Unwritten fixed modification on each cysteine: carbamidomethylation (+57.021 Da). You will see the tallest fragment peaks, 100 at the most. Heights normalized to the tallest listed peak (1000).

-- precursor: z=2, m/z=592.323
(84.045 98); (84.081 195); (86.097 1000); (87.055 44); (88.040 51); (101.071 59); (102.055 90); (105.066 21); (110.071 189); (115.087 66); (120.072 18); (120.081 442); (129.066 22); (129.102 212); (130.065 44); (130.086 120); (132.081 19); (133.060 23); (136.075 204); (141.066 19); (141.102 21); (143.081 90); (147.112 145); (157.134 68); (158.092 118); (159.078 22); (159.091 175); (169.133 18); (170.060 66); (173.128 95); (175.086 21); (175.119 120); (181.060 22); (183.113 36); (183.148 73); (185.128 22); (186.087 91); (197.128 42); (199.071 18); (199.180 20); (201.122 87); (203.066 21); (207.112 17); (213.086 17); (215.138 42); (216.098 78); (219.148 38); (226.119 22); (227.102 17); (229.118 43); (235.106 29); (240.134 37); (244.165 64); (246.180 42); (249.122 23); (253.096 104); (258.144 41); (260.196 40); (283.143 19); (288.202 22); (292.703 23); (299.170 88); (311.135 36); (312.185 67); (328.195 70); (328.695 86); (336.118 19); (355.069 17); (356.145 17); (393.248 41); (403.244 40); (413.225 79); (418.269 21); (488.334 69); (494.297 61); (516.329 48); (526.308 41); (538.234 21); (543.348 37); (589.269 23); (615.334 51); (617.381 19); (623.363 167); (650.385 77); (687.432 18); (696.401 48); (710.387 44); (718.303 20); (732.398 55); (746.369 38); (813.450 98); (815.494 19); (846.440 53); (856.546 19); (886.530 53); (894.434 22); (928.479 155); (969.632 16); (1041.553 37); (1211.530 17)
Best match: AAIDYGVTFVK
Assignment confidence: 99%
Intensity explained: 45% | Protein match: TXNDC5 (MEDL_68026, A0A8S3VG93) | Residues: 184-194 | Organism: Mytilus edulis | Precursor neutral mass: 1182.631 Da | Residues the ladder does not order: G6-V7
Fragment ions:
86.10	imm(L/I)
120.08	imm(F)
129.10	y1-H2O
136.08	imm(Y)
84.08	imm(K-NH3)
928.48	y8
147.11	y1
130.09	y1-NH3
813.45	y7
143.08	b2
650.39	y6
115.09	a2
494.30	y4
88.04	imm(D)
246.18	y2
393.25	y3
258.14	int(GVT)
240.13	int(GVT-H2O)
1041.55	y9
336.12	int(DYG)

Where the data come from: Material from Mytilus edulis was analysed. Conditions of this sample: material: digestive gland mitochondria; extract: phosphoprotein enrichment; treatment: hypoxia-reoxygenation (10 min anoxia, 15 min reoxygenation). The protease used was trypsin. Acquired on Q Exactive.